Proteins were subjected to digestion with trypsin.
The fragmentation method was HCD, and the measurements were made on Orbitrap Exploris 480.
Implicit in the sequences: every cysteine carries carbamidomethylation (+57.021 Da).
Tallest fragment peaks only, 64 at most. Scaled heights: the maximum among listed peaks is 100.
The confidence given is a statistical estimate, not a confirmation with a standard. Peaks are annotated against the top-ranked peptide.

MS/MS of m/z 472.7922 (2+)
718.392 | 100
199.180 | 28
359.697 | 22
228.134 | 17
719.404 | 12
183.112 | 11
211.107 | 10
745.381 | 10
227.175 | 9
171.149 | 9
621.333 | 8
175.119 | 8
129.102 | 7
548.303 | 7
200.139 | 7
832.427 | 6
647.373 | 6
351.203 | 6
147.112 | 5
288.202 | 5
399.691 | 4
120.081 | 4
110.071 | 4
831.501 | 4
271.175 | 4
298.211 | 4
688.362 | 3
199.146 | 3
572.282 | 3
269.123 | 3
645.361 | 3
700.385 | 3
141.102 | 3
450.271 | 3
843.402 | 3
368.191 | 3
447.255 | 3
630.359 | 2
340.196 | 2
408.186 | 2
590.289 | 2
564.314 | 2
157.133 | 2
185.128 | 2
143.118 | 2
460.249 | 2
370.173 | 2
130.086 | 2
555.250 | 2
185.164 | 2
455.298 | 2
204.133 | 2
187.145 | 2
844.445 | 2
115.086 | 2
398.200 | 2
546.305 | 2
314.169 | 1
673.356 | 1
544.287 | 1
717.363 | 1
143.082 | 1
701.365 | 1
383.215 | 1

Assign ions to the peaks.
m/z 147.112: y1
m/z 204.133: y2
m/z 447.255: y5
m/z 548.303: y6
m/z 647.373: y7
m/z 227.175: b2
m/z 298.211: b3
m/z 129.102: y1-H2O
m/z 130.086: y1-NH3
m/z 199.180: a2

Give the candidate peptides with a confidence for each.
IIAVTGSVGK
Posterior probability: 99%
Probable second peptide in the scan: VVDAVGDIR (2+, m/z 472.26): y1 175.119, b2 199.146, y2 288.202, b3 314.169, y4 460.249, y6 630.359, y7 745.381, y8 844.445